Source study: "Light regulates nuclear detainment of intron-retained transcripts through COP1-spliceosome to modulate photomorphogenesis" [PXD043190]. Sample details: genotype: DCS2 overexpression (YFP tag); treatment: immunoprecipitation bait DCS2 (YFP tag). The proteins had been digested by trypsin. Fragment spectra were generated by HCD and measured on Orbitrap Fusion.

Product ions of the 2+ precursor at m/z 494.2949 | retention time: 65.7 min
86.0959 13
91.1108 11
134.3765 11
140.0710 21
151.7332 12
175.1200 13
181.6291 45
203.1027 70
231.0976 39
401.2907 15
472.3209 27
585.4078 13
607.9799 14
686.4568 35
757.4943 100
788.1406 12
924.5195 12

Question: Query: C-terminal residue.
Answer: Arginine, R.

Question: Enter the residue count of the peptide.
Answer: Residue count: 9.

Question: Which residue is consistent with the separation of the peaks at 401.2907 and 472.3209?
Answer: The residue matching the gap of 71.0302 is alanine (A), residue mass 71.0371.

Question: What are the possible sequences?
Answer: TEATLALLR
Est. probability: 99%

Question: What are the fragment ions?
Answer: y1 175.1200, y3 401.2907, y4 472.3209, y5 585.4078, y6 686.4568, y7 757.4943, b2 231.0976, a2 203.1027, Imm-L/I 86.0959